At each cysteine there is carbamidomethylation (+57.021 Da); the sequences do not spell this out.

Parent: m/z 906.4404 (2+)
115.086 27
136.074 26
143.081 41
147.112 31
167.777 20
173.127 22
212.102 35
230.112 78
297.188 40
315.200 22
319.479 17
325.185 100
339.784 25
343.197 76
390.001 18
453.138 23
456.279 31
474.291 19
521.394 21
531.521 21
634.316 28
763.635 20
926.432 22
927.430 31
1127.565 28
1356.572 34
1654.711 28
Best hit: (carb)-VSLLDDTVYECVVEK, probability 90%
Mods: carbamylation on the N-terminus
Molecular formula: C78H126N18O29S
Matched intensity: 67%
Backbone bonds with an ion: 8 of 14
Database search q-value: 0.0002
Protein: Protein 4.1 (EPB41, P11171)
Measured neutral mass: 1810.866 Da
Assignments:
| m/z | ion |
|---|---|
| 147.112 | y(1) |
| 474.291 | y(4) |
| 634.316 | y(5) |
| 926.432 | y(7) |
| 1356.572 | y(11) |
| 143.081 | b(1) |
| 230.112 | b(2) |
| 343.197 | b(3) |
| 456.279 | b(4) |
| 212.102 | b(2)-18 |
| 325.185 | b(3)-18 |
| 115.086 | a(1) |
| 315.200 | a(3) |
| 453.138 | internal-YEC |
| 136.074 | Imm-Y |

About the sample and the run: Sample from Homo sapiens. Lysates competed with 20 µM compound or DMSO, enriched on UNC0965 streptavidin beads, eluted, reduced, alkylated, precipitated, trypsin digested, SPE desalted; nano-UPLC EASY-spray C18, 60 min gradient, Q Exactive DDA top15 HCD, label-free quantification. Experimental condition: strain: peripheral blood mononuclear cells; material: whole cell lysate; extract: affinity pull-down on immobilised UNC0965 (biotinylated UNC0638). The enzyme used for digestion was trypsin. The instrument used was Q Exactive. Fragments with a clear isotope pattern were recalculated as singly charged ions.